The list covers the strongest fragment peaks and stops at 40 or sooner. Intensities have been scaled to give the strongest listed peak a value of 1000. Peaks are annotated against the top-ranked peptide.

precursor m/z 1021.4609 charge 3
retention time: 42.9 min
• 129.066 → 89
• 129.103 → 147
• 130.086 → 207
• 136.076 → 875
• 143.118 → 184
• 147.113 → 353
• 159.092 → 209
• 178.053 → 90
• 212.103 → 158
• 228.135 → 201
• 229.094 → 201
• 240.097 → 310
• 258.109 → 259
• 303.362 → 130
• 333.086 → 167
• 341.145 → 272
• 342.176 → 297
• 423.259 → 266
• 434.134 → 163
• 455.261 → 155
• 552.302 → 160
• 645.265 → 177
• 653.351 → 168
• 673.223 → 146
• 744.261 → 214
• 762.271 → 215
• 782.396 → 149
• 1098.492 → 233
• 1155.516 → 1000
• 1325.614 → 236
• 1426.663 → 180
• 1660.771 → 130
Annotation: 129.103 -> y1-18, 130.086 -> y1-17, 136.076 -> immonium Y, 147.113 -> y1, 159.092 -> immonium W, 228.135 -> LN internal, 229.094 -> NN internal, 240.097 -> b2-18, 258.109 -> b2, 333.086 -> C[Carbamidomethyl]GD internal, 341.145 -> b3-18, 342.176 -> LNN internal, 423.259 -> y3, 434.134 -> TC[Carbamidomethyl]GD internal, 455.261 -> LNNI internal, 552.302 -> y4, 653.351 -> y5, 673.223 -> b6-18, 744.261 -> b7-18, 762.271 -> b7, 782.396 -> y6, 1098.492 -> y9, 1155.516 -> y10, 1325.614 -> y12, 1426.663 -> y13, 1660.771 -> y15
Proposed peptide: EQTC[Carbamidomethyl]GDAWLNNIYATGIGSNDETEYIK 0.90
Cleavages seen: 12 of 26
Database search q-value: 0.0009
From protein: WSC domain-containing protein (BOX15_Mlig032065g1, A0A267G580)
Taxon: Macrostomum lignano

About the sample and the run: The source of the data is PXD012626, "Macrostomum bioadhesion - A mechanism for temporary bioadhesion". The sample was prepared from Macrostomum lignano. Conditions of this sample: strain: DV1; material: adhesive footprints. Digestion was done with trypsin. The measurements used Q Exactive as the mass spectrometer and HCD for fragmentation.